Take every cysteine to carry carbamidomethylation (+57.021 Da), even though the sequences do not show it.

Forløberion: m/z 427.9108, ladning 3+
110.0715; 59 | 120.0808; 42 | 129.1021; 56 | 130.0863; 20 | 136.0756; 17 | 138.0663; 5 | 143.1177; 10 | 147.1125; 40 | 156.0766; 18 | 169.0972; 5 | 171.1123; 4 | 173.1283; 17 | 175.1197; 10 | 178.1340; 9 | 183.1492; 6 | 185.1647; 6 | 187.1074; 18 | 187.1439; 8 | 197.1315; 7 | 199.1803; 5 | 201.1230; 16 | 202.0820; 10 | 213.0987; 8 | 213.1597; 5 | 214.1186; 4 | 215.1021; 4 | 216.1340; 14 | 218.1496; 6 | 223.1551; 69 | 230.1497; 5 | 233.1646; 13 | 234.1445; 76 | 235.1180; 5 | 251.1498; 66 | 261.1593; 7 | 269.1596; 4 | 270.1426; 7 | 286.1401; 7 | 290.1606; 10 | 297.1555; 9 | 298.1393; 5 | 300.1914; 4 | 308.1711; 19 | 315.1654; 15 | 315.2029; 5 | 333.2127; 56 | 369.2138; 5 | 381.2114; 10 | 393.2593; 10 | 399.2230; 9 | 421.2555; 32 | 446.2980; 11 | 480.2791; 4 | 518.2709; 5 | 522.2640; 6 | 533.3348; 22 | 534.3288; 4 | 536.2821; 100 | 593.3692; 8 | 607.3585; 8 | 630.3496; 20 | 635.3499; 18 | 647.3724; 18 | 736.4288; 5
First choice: HIGIDVNSIVSK, probability 0.99
Modifications: none | Elemental formula: C56H96N16O18 | Calculated mass: 1280.7089 Da | Mass error: +1.3 ppm | Matched intensity: 77% | Bonds covered: 9 of 11 | Order taken from the database: H1-I2, N7-S8
Marked peaks: 110.0715 -> imm(H), 129.1021 -> y1-H2O, 130.0863 -> y1-NH3, 143.1177 -> int IG-CO, 147.1125 -> y1, 169.0972 -> int VS-H2O, 171.1123 -> int IG, 173.1283 -> int SI-CO, 185.1647 -> int IV-CO, 187.1074 -> int VS, 201.1230 -> int SI, 202.0820 -> int NS, 213.1597 -> int IV, 214.1186 -> int VN, 215.1021 -> int DV, 216.1340 -> y2-H2O, 223.1551 -> a2, 234.1445 -> y2, 251.1498 -> b2, 286.1401 -> int GID, 290.1606 -> b3-H2O, 297.1555 -> int NSI-H2O, 300.1914 -> int SIV, 308.1711 -> b3, 315.1654 -> int NSI, 315.2029 -> y3-H2O, 333.2127 -> y3, 393.2593 -> a4, 399.2230 -> int IGID, 421.2555 -> b4, 446.2980 -> y4, 518.2709 -> b5-H2O, 536.2821 -> b5, 607.3585 -> a6, 630.3496 -> y6-NH3, 635.3499 -> b6, 647.3724 -> y6

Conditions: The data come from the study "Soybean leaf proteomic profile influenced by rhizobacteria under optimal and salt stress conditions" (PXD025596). Sample species: Glycine max. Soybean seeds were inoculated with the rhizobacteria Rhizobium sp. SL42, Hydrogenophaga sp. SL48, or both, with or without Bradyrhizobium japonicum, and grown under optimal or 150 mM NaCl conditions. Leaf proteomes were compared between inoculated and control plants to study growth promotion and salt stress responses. Sample conditions: material: leaf; setting: growth chamber, vermiculite; time: 28 days after planting. For digestion, trypsin was used. Source instrument: Q Exactive HF.